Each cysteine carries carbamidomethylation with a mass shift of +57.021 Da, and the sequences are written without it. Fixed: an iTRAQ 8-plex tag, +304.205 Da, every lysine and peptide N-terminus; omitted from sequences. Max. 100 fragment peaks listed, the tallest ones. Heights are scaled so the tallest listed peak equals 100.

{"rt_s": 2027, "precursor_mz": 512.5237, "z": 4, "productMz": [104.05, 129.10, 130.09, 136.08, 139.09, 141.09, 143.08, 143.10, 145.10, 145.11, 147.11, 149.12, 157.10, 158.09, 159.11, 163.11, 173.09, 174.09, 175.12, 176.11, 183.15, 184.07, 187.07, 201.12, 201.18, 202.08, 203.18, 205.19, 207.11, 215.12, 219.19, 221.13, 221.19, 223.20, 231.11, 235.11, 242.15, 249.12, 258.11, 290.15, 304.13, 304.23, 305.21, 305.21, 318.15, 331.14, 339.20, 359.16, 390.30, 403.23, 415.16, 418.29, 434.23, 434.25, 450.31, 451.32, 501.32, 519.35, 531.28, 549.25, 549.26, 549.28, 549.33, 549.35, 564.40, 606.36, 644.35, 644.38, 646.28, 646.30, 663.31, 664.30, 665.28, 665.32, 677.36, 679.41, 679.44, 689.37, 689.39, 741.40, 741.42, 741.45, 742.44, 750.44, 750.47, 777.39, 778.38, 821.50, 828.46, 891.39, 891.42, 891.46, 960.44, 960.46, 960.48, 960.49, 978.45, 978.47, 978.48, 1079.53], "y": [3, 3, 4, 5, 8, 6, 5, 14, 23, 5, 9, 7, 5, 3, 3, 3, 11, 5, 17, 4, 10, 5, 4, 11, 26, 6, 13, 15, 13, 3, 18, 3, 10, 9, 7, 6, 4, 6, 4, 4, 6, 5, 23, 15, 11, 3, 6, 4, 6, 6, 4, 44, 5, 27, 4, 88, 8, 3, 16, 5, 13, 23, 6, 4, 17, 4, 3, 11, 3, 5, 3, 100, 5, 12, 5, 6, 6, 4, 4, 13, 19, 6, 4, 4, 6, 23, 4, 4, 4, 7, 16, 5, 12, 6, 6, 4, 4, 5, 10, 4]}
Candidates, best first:
1. EDDLNSFTAADLK - confident, 99%
Modifications: only the fixed ones
Calculated mass: 2046.0731 Da
Error: -3.6 ppm
Share of listed intensity explained: 36%
From protein: Leukotriene A(4) hydrolase (LTA4H, A0ABI7XWI5)
Protein's organism: Felis catus
Order not shown by the fragments: F7-T8
Identified fragments:
- y1, 451.32
- y2, 564.40
- y3, 679.44
- y4, 750.47
- y5, 821.50
- b1, 434.25
- b2, 549.28
- b3, 664.30
- b4, 777.39
- b5, 891.42
- b6, 978.47
- y11-NH3 2+, 741.40
- b3-H2O, 646.30
- b6-H2O, 960.46
- int(AAD), 258.11
- cleaved tag, 305.21

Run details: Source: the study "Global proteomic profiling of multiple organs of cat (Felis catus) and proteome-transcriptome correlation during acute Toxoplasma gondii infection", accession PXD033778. Source organism: Felis catus. Experimental condition: time: 7 days post-infection. Digestion was done with trypsin. The experiment used TripleTOF 5600 as its mass spectrometer.